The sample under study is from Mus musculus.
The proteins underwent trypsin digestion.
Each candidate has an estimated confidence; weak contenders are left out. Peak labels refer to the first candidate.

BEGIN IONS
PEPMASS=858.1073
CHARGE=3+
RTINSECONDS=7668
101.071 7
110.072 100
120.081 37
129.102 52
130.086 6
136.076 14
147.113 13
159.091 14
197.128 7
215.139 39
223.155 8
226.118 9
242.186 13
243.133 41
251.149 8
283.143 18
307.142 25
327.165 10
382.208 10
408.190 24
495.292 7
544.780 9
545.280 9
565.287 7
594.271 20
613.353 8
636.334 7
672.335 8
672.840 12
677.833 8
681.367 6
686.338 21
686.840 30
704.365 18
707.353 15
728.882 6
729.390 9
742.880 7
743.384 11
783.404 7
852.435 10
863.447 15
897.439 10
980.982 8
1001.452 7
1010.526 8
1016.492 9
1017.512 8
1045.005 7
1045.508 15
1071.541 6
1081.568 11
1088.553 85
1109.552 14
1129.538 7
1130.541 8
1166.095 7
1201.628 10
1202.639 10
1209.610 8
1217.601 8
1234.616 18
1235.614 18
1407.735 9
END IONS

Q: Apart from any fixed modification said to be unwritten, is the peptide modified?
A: Yes. What should be reported: carbamidomethylation on C21.

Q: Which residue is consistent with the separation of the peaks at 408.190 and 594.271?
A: The peaks are 186.081 apart, matching tryptophan (W) with residue mass 186.079.

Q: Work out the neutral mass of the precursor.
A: The m/z less the proton mass (1.00728), all multiplied by 3, is 2571.300 Da.

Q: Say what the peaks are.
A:
101.071 → immonium Q
110.072 → immonium H
120.081 → immonium F
129.102 → y1-H2O
130.086 → y1-NH3
147.113 → y1
159.091 → immonium W
215.139 → a2
223.155 → internal HL-CO
226.118 → internal PQ
242.186 → internal IK
243.133 → b2
251.149 → internal HL
307.142 → y2
382.208 → internal PQGV
408.190 → y3
495.292 → internal PQGVL
544.780 → y9^2+
545.280 → y9^2+ isotope
594.271 → y4
613.353 → b5
681.367 → internal PQGVLW
686.338 → b12^2+
686.840 → b12^2+ isotope
707.353 → y5
742.880 → b13^2+
743.384 → b13^2+ isotope
852.435 → prec-NH3^3+
863.447 → y7
1045.005 → y18^2+
1045.508 → y18^2+ isotope
1088.553 → y9
1201.628 → y10
1202.639 → y10 isotope
1234.616 → b11
1235.614 → b11 isotope

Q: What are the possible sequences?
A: {"EIIKEMNSAFAHLPQGVLWTC(cam)K": "almost certain"}

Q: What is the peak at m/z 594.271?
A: The peak at m/z 594.271 is the ion y4, which here means the last 4 residues (WTCK), charge 1+.

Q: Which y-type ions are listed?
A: y1, y2, y3, y4, y5, y7, y9, y10 and y18.